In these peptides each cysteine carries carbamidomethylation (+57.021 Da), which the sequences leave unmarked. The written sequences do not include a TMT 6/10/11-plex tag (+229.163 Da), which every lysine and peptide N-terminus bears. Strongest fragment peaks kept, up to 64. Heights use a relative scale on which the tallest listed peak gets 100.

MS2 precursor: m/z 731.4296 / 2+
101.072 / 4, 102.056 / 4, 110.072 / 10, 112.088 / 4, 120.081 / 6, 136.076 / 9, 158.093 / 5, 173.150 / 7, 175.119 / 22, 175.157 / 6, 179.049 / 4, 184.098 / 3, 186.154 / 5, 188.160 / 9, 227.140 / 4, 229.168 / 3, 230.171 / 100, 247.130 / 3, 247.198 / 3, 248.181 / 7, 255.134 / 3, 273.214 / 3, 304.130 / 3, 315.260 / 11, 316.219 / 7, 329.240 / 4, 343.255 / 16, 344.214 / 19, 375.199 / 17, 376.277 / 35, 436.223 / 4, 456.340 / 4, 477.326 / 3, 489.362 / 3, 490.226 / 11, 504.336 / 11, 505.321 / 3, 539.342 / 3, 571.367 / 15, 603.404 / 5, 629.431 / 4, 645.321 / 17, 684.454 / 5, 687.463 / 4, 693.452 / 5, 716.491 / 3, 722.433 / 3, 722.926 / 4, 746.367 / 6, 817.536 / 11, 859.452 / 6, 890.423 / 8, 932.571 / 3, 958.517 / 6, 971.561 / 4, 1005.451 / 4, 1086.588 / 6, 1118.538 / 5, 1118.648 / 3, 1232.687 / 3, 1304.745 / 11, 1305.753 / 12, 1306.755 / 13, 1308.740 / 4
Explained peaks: 230.171 [tag ion], 376.277 [y1], 344.214 [b1], 645.321 [b3], 504.336 [y2], 817.536 [y5], 316.219 [a1], 746.367 [b4], 859.452 [b5], 958.517 [b6], 1086.588 [b7], 603.404 [y3], 101.072 [Q immonium], 932.571 [y6], 1118.648 [y7], 716.491 [y4]
Best candidate: NWDTLVQK
Conf.: secure, 99%
Modifications: only the fixed ones
Explained intensity: 44%
Bond coverage: 7 of 7
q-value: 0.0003
Taxon: Oreochromis niloticus
Precursor neutral mass: 1460.845 Da
Likely interfering peptide: LLDITADDAER (2+, m/z 730.89): 175.119 [y1], 375.199 [y3], 456.340 [b2], 490.226 [y4], 571.367 [b3], 684.454 [b4], 890.423 [y8], 971.561 [b7], 1005.451 [y9], 1118.538 [y10]

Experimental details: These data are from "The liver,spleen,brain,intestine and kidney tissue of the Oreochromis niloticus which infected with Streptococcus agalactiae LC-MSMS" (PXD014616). Origin (species): Oreochromis niloticus niloticus. Sample conditions: fraction: 5. Digest: trypsin. The instrument in this experiment was Q Exactive; ions were fragmented by HCD.